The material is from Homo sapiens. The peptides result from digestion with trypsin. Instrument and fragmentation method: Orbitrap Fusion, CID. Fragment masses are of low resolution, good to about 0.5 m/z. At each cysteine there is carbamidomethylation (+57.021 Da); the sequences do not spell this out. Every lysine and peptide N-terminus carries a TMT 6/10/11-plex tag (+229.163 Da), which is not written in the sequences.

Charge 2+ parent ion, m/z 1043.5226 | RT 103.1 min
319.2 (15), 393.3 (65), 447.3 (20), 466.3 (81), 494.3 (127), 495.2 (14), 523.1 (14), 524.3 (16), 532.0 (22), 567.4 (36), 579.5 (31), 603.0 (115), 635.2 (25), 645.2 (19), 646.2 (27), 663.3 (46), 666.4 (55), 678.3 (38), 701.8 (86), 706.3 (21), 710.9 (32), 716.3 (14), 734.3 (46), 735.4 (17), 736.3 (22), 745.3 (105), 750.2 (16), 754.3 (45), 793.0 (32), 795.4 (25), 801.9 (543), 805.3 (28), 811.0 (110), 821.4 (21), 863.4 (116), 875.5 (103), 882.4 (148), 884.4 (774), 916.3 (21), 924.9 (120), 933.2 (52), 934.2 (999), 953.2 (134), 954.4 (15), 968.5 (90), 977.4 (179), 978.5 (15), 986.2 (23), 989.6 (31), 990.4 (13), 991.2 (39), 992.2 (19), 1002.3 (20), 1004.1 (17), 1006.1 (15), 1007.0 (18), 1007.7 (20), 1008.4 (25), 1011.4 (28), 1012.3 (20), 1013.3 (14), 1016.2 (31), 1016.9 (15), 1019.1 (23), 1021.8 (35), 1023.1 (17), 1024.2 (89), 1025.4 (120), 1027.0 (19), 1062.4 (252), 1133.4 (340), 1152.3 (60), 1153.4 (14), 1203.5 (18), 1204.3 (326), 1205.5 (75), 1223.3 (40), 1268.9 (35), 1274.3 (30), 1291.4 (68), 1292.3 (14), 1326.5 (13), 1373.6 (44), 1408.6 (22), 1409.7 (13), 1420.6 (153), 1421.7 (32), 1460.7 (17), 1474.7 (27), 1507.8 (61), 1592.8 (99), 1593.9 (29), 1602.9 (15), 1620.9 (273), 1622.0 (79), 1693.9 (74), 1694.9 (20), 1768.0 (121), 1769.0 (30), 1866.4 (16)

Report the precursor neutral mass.
Mass (neutral) 2085.031 Da, computed as (m/z − 1.00728) × 2.

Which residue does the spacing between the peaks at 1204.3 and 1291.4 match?
Subtraction gives 87.1, which matches the residue mass of serine (S) (87.0).

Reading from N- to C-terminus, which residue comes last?
Asparagine (N)

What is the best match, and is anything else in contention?
1. YTPSGQAGAAASESLFVSN (prob. 0.99)

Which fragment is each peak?
393.3 = b1, 466.3 = y4 or a2, 494.3 = b2, 495.2 = b2 M+1, 579.5 = y5, 666.4 = y6, 678.3 = b4, 795.4 = y7, 863.4 = b6, 882.4 = y8, 916.3 = b7-H2O, 934.2 = b7, 953.2 = y9, 954.4 = y9 M+1, 1024.2 = y10, 1062.4 = b9, 1133.4 = b10, 1152.3 = y12, 1153.4 = y12 M+1, 1204.3 = b11, 1291.4 = b12, 1292.3 = b12 M+1, 1408.6 = y15, 1409.7 = y15 M+1, 1420.6 = b13, 1421.7 = b13 M+1, 1507.8 = b14, 1592.8 = y17, 1593.9 = y17 M+1, 1620.9 = b15, 1622.0 = b15 M+1, 1693.9 = y18, 1694.9 = y18 M+1, 1768.0 = b16, 1769.0 = b16 M+1

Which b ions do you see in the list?
b1, b2, b4, b6, b7, b9, b10, b11, b12, b13, b14, b15 and b16.

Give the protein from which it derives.
Fructose-bisphosphate aldolase A (ALDOA, P04075), residues 343 to 361.